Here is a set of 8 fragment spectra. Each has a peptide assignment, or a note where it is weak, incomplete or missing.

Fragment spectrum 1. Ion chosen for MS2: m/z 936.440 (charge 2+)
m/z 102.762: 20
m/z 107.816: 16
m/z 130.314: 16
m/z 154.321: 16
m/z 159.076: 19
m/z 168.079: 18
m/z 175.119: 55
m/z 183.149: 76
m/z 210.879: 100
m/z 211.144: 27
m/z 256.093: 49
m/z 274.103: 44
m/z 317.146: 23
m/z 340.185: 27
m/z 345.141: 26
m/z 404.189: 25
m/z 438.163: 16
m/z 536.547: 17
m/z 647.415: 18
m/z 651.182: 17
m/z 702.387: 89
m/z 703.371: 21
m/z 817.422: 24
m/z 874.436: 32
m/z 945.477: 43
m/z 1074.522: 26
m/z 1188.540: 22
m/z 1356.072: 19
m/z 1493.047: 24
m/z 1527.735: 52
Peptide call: GTDAPIENEAGN[Deamidated]GLKNDR
Conf.: 95%
Modifications: deamidation on N12 | Theoretical neutral mass: 1870.8657 Da | Backbone bonds with an ion: 10 of 17 | From protein: Peptidyl-prolyl cis-trans isomerase (ppiB, Q0KCB2) | Taxon: Cupriavidus necator
Interpreted peaks:
m/z 102.762: 20 = ?
m/z 107.816: 16 = ?
m/z 130.314: 16 = ?
m/z 154.321: 16 = ?
m/z 159.076: 19 = b2
m/z 168.079: 18 = ?
m/z 175.119: 55 = y1
m/z 183.149: 76 = int PI-28
m/z 210.879: 100 = ?
m/z 211.144: 27 = int PI
m/z 256.093: 49 = b3-18
m/z 274.103: 44 = b3
m/z 317.146: 23 = a4
m/z 340.185: 27 = int PIE
m/z 345.141: 26 = b4
m/z 404.189: 25 = y3
m/z 438.163: 16 = ?
m/z 536.547: 17 = ?
m/z 647.415: 18 = ?
m/z 651.182: 17 = ?
m/z 702.387: 89 = y6
m/z 703.371: 21 = ?
m/z 817.422: 24 = y7
m/z 874.436: 32 = y8
m/z 945.477: 43 = y9
m/z 1074.522: 26 = y10
m/z 1188.540: 22 = ?
m/z 1356.072: 19 = ?
m/z 1493.047: 24 = ?
m/z 1527.735: 52 = y14

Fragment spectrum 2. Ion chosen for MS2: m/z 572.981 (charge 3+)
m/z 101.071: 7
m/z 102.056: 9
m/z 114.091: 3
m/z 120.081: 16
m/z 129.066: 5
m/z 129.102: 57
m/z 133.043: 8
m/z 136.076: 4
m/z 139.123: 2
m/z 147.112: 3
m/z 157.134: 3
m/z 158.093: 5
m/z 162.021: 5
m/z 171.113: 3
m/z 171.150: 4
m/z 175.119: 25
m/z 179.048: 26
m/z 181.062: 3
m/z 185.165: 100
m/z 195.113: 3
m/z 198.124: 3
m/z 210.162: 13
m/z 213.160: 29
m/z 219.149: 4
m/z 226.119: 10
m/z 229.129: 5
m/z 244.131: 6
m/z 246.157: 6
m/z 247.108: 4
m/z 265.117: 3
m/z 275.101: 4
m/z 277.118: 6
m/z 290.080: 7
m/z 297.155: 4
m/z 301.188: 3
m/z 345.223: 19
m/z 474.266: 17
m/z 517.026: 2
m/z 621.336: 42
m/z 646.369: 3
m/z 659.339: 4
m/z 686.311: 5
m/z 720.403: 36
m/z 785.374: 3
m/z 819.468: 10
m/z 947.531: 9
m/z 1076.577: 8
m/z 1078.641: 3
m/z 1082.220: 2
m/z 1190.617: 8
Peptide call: LVADKNEQVVFEVAR
Conf.: 99%
Modifications: none | Theoretical neutral mass: 1715.9206 Da | Backbone bonds with an ion: 11 of 14 | From protein: Large ribosomal subunit protein uL23 (rplW, Q0K621) | Taxon: Cupriavidus necator
Interpreted peaks:
m/z 101.071: 7 = immonium Q
m/z 102.056: 9 = immonium E
m/z 114.091: 3 = ?
m/z 120.081: 16 = immonium F
m/z 129.066: 5 = ?
m/z 129.102: 57 = ?
m/z 133.043: 8 = ?
m/z 136.076: 4 = ?
m/z 139.123: 2 = ?
m/z 147.112: 3 = ?
m/z 157.134: 3 = ?
m/z 158.093: 5 = y1-17
m/z 162.021: 5 = ?
m/z 171.113: 3 = int VA
m/z 171.150: 4 = ?
m/z 175.119: 25 = y1
m/z 179.048: 26 = ?
m/z 181.062: 3 = ?
m/z 185.165: 100 = a2
m/z 195.113: 3 = ?
m/z 198.124: 3 = ?
m/z 210.162: 13 = ?
m/z 213.160: 29 = b2
m/z 219.149: 4 = ?
m/z 226.119: 10 = ?
m/z 229.129: 5 = y2-17
m/z 244.131: 6 = int DK
m/z 246.157: 6 = y2
m/z 247.108: 4 = ?
m/z 265.117: 3 = ?
m/z 275.101: 4 = ?
m/z 277.118: 6 = int FE
m/z 290.080: 7 = ?
m/z 297.155: 4 = ?
m/z 301.188: 3 = ?
m/z 345.223: 19 = y3
m/z 474.266: 17 = y4
m/z 517.026: 2 = ?
m/z 621.336: 42 = y5
m/z 646.369: 3 = ?
m/z 659.339: 4 = ?
m/z 686.311: 5 = ?
m/z 720.403: 36 = y6
m/z 785.374: 3 = ?
m/z 819.468: 10 = y7
m/z 947.531: 9 = y8
m/z 1076.577: 8 = y9
m/z 1078.641: 3 = ?
m/z 1082.220: 2 = ?
m/z 1190.617: 8 = y10

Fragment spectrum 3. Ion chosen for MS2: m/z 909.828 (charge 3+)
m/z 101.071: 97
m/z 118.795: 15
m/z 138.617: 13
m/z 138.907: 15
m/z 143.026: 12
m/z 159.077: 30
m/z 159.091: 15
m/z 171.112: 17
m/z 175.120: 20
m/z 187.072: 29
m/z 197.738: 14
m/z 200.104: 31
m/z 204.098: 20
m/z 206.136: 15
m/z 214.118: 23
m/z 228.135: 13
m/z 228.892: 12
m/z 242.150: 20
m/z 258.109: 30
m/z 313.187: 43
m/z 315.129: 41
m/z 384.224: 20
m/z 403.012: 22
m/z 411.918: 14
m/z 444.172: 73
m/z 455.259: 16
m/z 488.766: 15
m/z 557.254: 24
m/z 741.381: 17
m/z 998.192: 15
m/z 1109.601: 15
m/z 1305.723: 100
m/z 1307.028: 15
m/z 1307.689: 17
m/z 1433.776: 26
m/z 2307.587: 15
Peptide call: DAQELLAIQAAAVQPVAEK[Carbamidomethyl]TLAYTR
Conf.: 30%
Runners-up: DAQELLAIQAAAVQPVAE[Carbamidomethyl]KTLAYTR 5%; other 65%
The peaks do not settle the modification site.
Interpreted peaks for the leading candidate:
m/z 101.071: 97 = immonium Q
m/z 118.795: 15 = ?
m/z 138.617: 13 = ?
m/z 138.907: 15 = ?
m/z 143.026: 12 = ?
m/z 159.077: 30 = a2
m/z 159.091: 15 = ?
m/z 171.112: 17 = int AV
m/z 175.120: 20 = y1
m/z 187.072: 29 = b2
m/z 197.738: 14 = ?
m/z 200.104: 31 = int AQ
m/z 204.098: 20 = ?
m/z 206.136: 15 = ?
m/z 214.118: 23 = int AAA
m/z 228.135: 13 = int VQ
m/z 228.892: 12 = ?
m/z 242.150: 20 = int IQ
m/z 258.109: 30 = int QE
m/z 313.187: 43 = int AIQ
m/z 315.129: 41 = b3
m/z 384.224: 20 = int AIQA
m/z 403.012: 22 = ?
m/z 411.918: 14 = ?
m/z 444.172: 73 = b4
m/z 455.259: 16 = y7^2+
m/z 488.766: 15 = ?
m/z 557.254: 24 = b5
m/z 741.381: 17 = b7
m/z 998.192: 15 = ?
m/z 1109.601: 15 = y9
m/z 1305.723: 100 = y11
m/z 1307.028: 15 = ?
m/z 1307.689: 17 = ?
m/z 1433.776: 26 = y12
m/z 2307.587: 15 = ?

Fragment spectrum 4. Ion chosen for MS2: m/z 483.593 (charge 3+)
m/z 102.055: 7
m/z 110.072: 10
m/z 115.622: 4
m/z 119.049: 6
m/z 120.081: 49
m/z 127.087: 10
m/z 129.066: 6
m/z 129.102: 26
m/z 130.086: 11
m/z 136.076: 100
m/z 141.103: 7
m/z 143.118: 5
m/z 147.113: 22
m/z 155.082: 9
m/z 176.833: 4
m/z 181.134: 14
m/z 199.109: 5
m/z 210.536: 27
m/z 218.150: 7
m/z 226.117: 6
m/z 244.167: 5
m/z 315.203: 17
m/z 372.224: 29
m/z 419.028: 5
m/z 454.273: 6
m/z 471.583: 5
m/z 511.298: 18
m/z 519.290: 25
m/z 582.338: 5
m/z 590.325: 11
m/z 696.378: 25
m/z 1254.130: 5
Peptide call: [Delta:H(2)C(2)]-RATVGANYAFGPAK
Conf.: 80%
Runners-up: other 20%
Interpreted peaks:
m/z 102.055: 7 = ?
m/z 110.072: 10 = ?
m/z 115.622: 4 = ?
m/z 119.049: 6 = ?
m/z 120.081: 49 = immonium F
m/z 127.087: 10 = int GP-28
m/z 129.066: 6 = int GA
m/z 129.102: 26 = y1-18
m/z 130.086: 11 = y1-17
m/z 136.076: 100 = immonium Y
m/z 141.103: 7 = ?
m/z 143.118: 5 = ?
m/z 147.113: 22 = y1
m/z 155.082: 9 = int GP
m/z 176.833: 4 = ?
m/z 181.134: 14 = ?
m/z 199.109: 5 = ?
m/z 210.536: 27 = ?
m/z 218.150: 7 = y2
m/z 226.117: 6 = int GPA
m/z 244.167: 5 = ?
m/z 315.203: 17 = y3
m/z 372.224: 29 = y4
m/z 419.028: 5 = ?
m/z 454.273: 6 = b4
m/z 471.583: 5 = ?
m/z 511.298: 18 = b5
m/z 519.290: 25 = y5
m/z 582.338: 5 = b6
m/z 590.325: 11 = y6
m/z 696.378: 25 = b7
m/z 1254.130: 5 = ?

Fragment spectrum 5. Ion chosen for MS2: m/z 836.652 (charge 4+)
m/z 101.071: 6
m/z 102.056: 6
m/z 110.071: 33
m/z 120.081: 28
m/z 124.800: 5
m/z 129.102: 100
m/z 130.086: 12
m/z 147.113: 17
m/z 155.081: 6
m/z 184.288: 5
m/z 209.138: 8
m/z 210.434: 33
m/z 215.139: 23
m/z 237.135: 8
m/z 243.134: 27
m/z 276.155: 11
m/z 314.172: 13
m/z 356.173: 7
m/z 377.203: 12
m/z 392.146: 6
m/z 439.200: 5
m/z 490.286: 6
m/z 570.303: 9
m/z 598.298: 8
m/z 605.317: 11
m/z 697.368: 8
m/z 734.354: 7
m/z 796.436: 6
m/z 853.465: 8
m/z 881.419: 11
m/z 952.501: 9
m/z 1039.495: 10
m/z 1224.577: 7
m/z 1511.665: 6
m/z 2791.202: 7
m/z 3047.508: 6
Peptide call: LEAFHVVGVKPGFNNHEEN[Deamidated]GQSAFEDITEK
Conf.: 65%
Runners-up: LEAFHVVGVKPGFN[Deamidated]NHEENGQSAFEDITEK 10%; LEAFHVVGVKPGFNN[Deamidated]HEENGQSAFEDITEK 10%
From protein: Alkyl hydroperoxide reductase C (H16_A1460, Q0KBM6) | Taxon: Cupriavidus necator
Interpreted peaks for the leading candidate:
m/z 101.071: 6 = immonium Q
m/z 102.056: 6 = immonium E
m/z 110.071: 33 = immonium H
m/z 120.081: 28 = immonium F
m/z 124.800: 5 = ?
m/z 129.102: 100 = y1-18
m/z 130.086: 12 = y1-17
m/z 147.113: 17 = y1
m/z 155.081: 6 = int PG
m/z 184.288: 5 = ?
m/z 209.138: 8 = ?
m/z 210.434: 33 = ?
m/z 215.139: 23 = a2
m/z 237.135: 8 = y4-17^2+
m/z 243.134: 27 = b2
m/z 276.155: 11 = y2
m/z 314.172: 13 = b3
m/z 356.173: 7 = int AFH
m/z 377.203: 12 = y3
m/z 392.146: 6 = int FED
m/z 439.200: 5 = ?
m/z 490.286: 6 = y4
m/z 570.303: 9 = a5
m/z 598.298: 8 = b5
m/z 605.317: 11 = y5
m/z 697.368: 8 = b6
m/z 734.354: 7 = y6
m/z 796.436: 6 = b7
m/z 853.465: 8 = b8
m/z 881.419: 11 = y7
m/z 952.501: 9 = ?
m/z 1039.495: 10 = y9
m/z 1224.577: 7 = y11
m/z 1511.665: 6 = ?
m/z 2791.202: 7 = ?
m/z 3047.508: 6 = ?

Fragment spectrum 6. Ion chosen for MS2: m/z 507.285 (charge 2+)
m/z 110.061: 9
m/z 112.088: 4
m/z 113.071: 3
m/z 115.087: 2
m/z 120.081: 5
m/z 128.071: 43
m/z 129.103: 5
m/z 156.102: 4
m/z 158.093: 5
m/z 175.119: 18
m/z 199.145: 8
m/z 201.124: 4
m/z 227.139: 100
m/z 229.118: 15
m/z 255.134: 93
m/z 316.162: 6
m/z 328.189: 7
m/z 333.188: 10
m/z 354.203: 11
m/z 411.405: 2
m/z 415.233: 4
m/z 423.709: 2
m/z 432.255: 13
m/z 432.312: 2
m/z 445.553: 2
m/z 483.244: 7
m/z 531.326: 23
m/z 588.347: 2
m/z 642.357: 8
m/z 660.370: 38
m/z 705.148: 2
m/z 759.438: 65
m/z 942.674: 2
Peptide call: [Delta:H(2)C(2)]-VEVEVVGTR
Conf.: 85%
Runners-up: other 15%
Modifications: an acetaldehyde adduct on the N-terminus | Theoretical neutral mass: 1012.5553 Da | Backbone bonds with an ion: 6 of 8 | From protein: OmpA family protein (H16_A0788, Q0KDI6) | Taxon: Cupriavidus necator
Interpreted peaks:
m/z 110.061: 9 = ?
m/z 112.088: 4 = immonium R-17
m/z 113.071: 3 = ?
m/z 115.087: 2 = ?
m/z 120.081: 5 = ?
m/z 128.071: 43 = ?
m/z 129.103: 5 = ?
m/z 156.102: 4 = ?
m/z 158.093: 5 = y1-17
m/z 175.119: 18 = y1
m/z 199.145: 8 = int VV
m/z 201.124: 4 = int EV-28
m/z 227.139: 100 = a2
m/z 229.118: 15 = int EV
m/z 255.134: 93 = b2
m/z 316.162: 6 = y3-17
m/z 328.189: 7 = int VEV
m/z 333.188: 10 = y3
m/z 354.203: 11 = b3
m/z 411.405: 2 = ?
m/z 415.233: 4 = y4-17
m/z 423.709: 2 = ?
m/z 432.255: 13 = y4
m/z 432.312: 2 = ?
m/z 445.553: 2 = ?
m/z 483.244: 7 = b4
m/z 531.326: 23 = y5
m/z 588.347: 2 = ?
m/z 642.357: 8 = y6-18
m/z 660.370: 38 = y6
m/z 705.148: 2 = ?
m/z 759.438: 65 = y7
m/z 942.674: 2 = ?

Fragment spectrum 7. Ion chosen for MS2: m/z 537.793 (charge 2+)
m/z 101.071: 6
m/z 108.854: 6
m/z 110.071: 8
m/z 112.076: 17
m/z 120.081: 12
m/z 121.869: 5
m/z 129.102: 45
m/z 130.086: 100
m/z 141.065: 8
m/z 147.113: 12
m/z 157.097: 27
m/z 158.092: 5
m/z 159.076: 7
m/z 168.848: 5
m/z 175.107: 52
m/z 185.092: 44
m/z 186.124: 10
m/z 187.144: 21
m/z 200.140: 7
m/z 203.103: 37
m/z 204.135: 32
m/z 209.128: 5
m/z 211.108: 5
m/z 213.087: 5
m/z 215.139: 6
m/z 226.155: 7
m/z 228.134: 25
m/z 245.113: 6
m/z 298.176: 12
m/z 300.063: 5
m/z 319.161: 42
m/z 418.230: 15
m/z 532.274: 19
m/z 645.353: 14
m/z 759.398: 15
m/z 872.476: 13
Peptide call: TTLNINVN[Deamidated]GK
Conf.: 99%
Modifications: deamidation on N8 | Theoretical neutral mass: 1073.5717 Da | Backbone bonds with an ion: 8 of 9 | From protein: (2Fe-2S)-binding protein (coxS2, Q0KDS3) | Taxon: Cupriavidus necator
Interpreted peaks:
m/z 101.071: 6 = ?
m/z 108.854: 6 = ?
m/z 110.071: 8 = ?
m/z 112.076: 17 = ?
m/z 120.081: 12 = ?
m/z 121.869: 5 = ?
m/z 129.102: 45 = y1-18
m/z 130.086: 100 = y1-17
m/z 141.065: 8 = ?
m/z 147.113: 12 = y1
m/z 157.097: 27 = ?
m/z 158.092: 5 = ?
m/z 159.076: 7 = ?
m/z 168.848: 5 = ?
m/z 175.107: 52 = a2
m/z 185.092: 44 = b2-18
m/z 186.124: 10 = y2-18
m/z 187.144: 21 = int TL-28
m/z 200.140: 7 = int LN-28
m/z 203.103: 37 = b2
m/z 204.135: 32 = y2
m/z 209.128: 5 = ?
m/z 211.108: 5 = ?
m/z 213.087: 5 = ?
m/z 215.139: 6 = int TL
m/z 226.155: 7 = ?
m/z 228.134: 25 = int LN
m/z 245.113: 6 = ?
m/z 298.176: 12 = b3-18
m/z 300.063: 5 = ?
m/z 319.161: 42 = y3
m/z 418.230: 15 = y4
m/z 532.274: 19 = y5
m/z 645.353: 14 = y6
m/z 759.398: 15 = y7
m/z 872.476: 13 = y8

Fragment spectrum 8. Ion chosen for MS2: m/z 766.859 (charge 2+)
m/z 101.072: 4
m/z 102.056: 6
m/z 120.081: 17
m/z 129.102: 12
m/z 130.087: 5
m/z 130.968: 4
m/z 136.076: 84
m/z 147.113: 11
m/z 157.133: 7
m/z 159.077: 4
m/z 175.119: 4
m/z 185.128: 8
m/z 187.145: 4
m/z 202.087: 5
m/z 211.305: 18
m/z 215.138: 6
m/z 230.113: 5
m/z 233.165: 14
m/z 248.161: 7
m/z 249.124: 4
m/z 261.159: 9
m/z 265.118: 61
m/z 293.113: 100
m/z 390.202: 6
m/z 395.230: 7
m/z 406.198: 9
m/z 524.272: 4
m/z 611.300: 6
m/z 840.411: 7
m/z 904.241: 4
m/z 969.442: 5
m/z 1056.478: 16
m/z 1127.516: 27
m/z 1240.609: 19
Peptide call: YEIASETQSEFTK
Conf.: 99%
Modifications: none | Theoretical neutral mass: 1531.7042 Da | Backbone bonds with an ion: 9 of 12 | From protein: Phasin (phaP1, Q0KBV4) | Taxon: Cupriavidus necator
Interpreted peaks:
m/z 101.072: 4 = immonium Q
m/z 102.056: 6 = immonium E
m/z 120.081: 17 = immonium F
m/z 129.102: 12 = y1-18
m/z 130.087: 5 = y1-17
m/z 130.968: 4 = ?
m/z 136.076: 84 = immonium Y
m/z 147.113: 11 = y1
m/z 157.133: 7 = int IA-28
m/z 159.077: 4 = int AS
m/z 175.119: 4 = ?
m/z 185.128: 8 = int IA
m/z 187.145: 4 = ?
m/z 202.087: 5 = ?
m/z 211.305: 18 = ?
m/z 215.138: 6 = ?
m/z 230.113: 5 = int TQ
m/z 233.165: 14 = ?
m/z 248.161: 7 = y2
m/z 249.124: 4 = int FT
m/z 261.159: 9 = ?
m/z 265.118: 61 = a2
m/z 293.113: 100 = b2
m/z 390.202: 6 = ?
m/z 395.230: 7 = y3
m/z 406.198: 9 = b3
m/z 524.272: 4 = y4
m/z 611.300: 6 = y5
m/z 840.411: 7 = y7
m/z 904.241: 4 = ?
m/z 969.442: 5 = ?
m/z 1056.478: 16 = y9
m/z 1127.516: 27 = y10
m/z 1240.609: 19 = y11

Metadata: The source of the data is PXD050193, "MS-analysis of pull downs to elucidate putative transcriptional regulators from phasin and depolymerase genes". This sample is of Cupriavidus necator H16 origin. Promoter pull-down assays with crude protein extracts of a Ralstonia eutropha (Cupriavidus necator) H16-derived PHA copolymer-producing strain were used to find putative transcriptional regulators of the phasin gene phaP1 and the depolymerase genes phaZ3 and phaZ5. Extracts came from the growth phase (24 h, basal PHA) and the PHA-accumulation phase (72 h) on canola oil. Proteolysis was carried out with trypsin. Spectra were acquired on Q Exactive HF. The peak lists were processed by MaxQuant, which moves fragments of known charge to their 1+ m/z.